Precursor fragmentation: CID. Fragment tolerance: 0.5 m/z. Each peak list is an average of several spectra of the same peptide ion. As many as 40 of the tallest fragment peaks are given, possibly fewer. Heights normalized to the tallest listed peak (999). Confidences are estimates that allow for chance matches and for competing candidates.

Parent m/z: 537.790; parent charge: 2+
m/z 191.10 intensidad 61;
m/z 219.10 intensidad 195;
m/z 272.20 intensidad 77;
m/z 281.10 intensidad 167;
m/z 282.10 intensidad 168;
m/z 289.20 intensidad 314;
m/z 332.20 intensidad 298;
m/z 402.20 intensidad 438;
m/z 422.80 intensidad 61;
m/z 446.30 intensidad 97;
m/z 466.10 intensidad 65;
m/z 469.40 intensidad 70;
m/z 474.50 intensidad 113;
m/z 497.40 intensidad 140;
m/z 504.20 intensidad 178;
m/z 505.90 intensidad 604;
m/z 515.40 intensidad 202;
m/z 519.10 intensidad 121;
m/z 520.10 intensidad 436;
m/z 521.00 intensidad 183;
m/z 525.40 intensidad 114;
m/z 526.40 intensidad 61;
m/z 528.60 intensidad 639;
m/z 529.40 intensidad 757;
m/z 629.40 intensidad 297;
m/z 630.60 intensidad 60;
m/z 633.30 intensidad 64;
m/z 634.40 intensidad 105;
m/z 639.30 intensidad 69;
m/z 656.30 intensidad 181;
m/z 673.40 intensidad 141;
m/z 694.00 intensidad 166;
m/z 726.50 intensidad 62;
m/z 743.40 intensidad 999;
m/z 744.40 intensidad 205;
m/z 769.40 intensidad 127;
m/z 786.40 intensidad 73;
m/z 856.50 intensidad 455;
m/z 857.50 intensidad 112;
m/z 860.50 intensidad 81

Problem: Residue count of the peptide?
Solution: It contains 9 residues.

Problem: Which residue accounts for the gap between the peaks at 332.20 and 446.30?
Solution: They sit 114.10 apart, and that matches asparagine (N) (residue mass 114.04).

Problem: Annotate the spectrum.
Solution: y2 (289.20), y3 (402.20), y4 (515.40), y5 (629.40), y6 (743.40), y7 (856.50), b2 (219.10), b3 (332.20), b4 (446.30), b6 (673.40), b7 (786.40), y2-NH3 (272.20), y6-NH3 (726.50), b6-NH3 (656.30), b7-NH3 (769.40), a2 (191.10), precursor-H2O²⁺ (528.60), y5+i (630.60), y6+i (744.40), y7+i (857.50)

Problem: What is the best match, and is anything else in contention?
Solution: M(+15.99)ALNNLLNR
Reliability: 0.99

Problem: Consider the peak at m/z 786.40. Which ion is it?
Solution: The ion b7 gives the peak at m/z 786.40; it corresponds to the first 7 residues (MALNNLL), charge 1+.

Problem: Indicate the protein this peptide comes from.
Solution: Translocation protein sec66 (sec66, Q9UUA4), residues 88 to 96.

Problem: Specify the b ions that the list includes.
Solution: b2, b3, b4, b6 and b7.